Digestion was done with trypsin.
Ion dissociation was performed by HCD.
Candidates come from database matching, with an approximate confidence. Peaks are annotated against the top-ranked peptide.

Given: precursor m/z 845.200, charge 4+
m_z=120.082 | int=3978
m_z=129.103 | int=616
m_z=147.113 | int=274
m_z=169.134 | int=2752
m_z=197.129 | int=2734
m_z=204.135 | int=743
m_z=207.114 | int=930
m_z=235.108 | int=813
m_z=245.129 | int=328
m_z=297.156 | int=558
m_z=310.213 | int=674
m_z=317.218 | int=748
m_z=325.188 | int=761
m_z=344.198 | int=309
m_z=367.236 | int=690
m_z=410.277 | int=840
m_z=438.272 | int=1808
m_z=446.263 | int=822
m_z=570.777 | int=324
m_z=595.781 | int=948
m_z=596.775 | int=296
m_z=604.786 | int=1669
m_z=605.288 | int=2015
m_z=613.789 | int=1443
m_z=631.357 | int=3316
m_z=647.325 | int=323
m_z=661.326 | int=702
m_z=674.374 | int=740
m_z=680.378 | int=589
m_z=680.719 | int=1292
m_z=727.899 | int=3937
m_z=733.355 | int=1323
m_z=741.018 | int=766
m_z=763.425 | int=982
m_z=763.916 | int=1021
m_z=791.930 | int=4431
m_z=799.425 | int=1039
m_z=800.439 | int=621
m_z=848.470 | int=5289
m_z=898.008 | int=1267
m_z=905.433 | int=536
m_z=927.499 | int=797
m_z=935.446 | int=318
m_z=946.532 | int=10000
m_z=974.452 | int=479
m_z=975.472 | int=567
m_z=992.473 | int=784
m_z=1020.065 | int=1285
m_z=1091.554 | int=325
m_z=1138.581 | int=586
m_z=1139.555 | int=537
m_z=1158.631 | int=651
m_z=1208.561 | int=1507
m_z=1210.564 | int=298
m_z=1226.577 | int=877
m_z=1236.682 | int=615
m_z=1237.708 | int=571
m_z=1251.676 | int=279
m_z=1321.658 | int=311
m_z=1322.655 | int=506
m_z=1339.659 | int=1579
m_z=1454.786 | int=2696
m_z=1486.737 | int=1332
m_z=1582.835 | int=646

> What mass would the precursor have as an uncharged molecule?
It is 3376.771 Da, since (m/z − 1.00728) × 4 gives that value.

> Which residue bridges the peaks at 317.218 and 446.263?
With a residue mass of 129.043, glutamate (E) matches the gap of 129.045.

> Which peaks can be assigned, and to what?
{"147.11": "y1", "204.14": "y2", "317.22": "y3", "446.26": "y4", "674.37": "y6", "1158.63": "y10", "1454.79": "y13", "727.90": "y13^2", "763.43": "y14^2", "1582.84": "y15", "791.93": "y15^2", "848.47": "y16^2", "898.01": "y17^2", "946.53": "y18^2", "631.36": "y18^3", "1020.07": "y19^2", "680.38": "y19^3", "235.11": "b2", "935.45": "b8", "992.47": "b9", "1139.56": "b10", "1226.58": "b11", "613.79": "b11^2", "1339.66": "b12", "1486.74": "b13", "129.10": "y1-H2O", "661.33": "b6-NH3", "974.45": "b9-H2O", "1208.56": "b11-H2O", "604.79": "b11-H2O^2", "1321.66": "b12-H2O", "207.11": "a2", "169.13": "PV-CO internal", "197.13": "PV internal", "245.13": "FP internal", "297.16": "PAQ internal", "310.21": "PVI internal", "344.20": "FPV internal", "367.24": "PVIG internal", "438.27": "PVIGA internal", "120.08": "imm. F", "605.29": "b11-H2O^2 isotope"}

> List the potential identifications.
SFTVKDEQGFSLFPVIGAPAQNEIKEVEIGK (99%)